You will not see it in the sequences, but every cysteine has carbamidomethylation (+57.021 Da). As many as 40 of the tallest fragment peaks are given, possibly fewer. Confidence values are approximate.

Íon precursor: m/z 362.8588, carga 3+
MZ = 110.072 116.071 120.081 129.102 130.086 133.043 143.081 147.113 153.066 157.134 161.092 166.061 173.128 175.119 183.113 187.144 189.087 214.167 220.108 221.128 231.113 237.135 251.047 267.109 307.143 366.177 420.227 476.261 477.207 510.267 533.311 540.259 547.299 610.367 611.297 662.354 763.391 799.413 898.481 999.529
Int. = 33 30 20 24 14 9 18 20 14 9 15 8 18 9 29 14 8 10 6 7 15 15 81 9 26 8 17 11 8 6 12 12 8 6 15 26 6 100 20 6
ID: STVHEILCK - 0.99
PTMs: only the fixed ones
Molecular formula: C46H79N13O15S
Precursor mass error: +0.6 ppm
Matched intensity: 50%
Bonds covered: 8 of 8
Measured neutral mass: 1085.555 Da
Peak labels: y1 = 147.113, y2 = 307.143, y3 = 420.227, y4 = 533.311, y5 = 662.354, y6 = 799.413, y7 = 898.481, y8 = 999.529, b2 = 189.087, y1-18 = 129.102, y1-17 = 130.086, a2 = 161.092, internal-VH = 237.135, internal-HE = 267.109, internal-VHE = 366.177, imm H = 110.072, imm C(cam) = 133.043

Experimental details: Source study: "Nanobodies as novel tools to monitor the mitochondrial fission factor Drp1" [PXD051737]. Derived from Homo sapiens. Sample details: strain: U2OS; material: cell lysate pull-down (bound fraction); extract: nanotrap immunoprecipitation. Proteolytic enzyme: trypsin. For these measurements the instrument was Q Exactive HF. Processing: isotope clusters collapsed and converted to charge 1; other peaks left as measured.